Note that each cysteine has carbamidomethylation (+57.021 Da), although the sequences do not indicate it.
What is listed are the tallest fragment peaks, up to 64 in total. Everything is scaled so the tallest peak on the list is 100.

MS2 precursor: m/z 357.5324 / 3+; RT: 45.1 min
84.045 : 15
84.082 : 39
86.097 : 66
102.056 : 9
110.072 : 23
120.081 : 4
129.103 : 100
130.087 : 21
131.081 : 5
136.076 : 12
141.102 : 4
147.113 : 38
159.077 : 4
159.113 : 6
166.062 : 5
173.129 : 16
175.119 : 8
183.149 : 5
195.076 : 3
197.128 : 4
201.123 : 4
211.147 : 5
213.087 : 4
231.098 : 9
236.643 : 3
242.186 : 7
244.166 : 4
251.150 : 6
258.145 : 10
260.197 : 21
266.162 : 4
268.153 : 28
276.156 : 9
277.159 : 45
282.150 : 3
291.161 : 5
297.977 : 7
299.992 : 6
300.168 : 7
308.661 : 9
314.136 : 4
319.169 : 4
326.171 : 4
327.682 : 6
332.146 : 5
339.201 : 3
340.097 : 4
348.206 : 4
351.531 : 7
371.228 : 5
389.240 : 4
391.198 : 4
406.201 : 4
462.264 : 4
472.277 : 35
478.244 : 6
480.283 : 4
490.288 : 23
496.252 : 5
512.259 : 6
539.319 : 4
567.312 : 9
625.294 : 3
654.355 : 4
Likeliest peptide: HKESVTEIK (confidence 99%)
Modifications: none; Formula: C46H79N13O16; Precursor mass error: -1.3 ppm; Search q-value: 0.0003; Protein: Phosphatidylethanolamine N-methyltransferase (CHO2, P05374); Protein positions: 729-737; Observed mass: 1069.575 Da; Order not shown by the fragments: H1-K2, E3-V5
Matched peaks: {"y(1)": 147.113, "y(2)": 260.197, "y(3)": 389.240, "y(4)": 490.288, "b(2)": 266.162, "b(7)++": 406.201, "y(1)-H2O": 129.103, "y(1)-NH3": 130.087, "y(2)-H2O": 242.186, "y(3)-H2O": 371.228, "y(4)-H2O": 472.277, "y(4)-H2O++": 236.643, "b(5)-H2O++": 282.150, "precursor-H2O+++": 351.531, "imm. E-H2O": 84.045, "imm. K-NH3": 84.082, "imm. L/I": 86.097, "imm. E": 102.056, "imm. H": 110.072}

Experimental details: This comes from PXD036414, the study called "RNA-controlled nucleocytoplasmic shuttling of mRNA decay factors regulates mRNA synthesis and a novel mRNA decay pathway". Organism: Saccharomyces cerevisiae. Experimental condition: treatment: anti-FLAG pull-down (bait Xrn1-FLAG); extract: SDS-PAGE in-gel tryptic digest. Cleavage enzyme: trypsin. Recorded with HCD fragmentation (instrument: Q Exactive).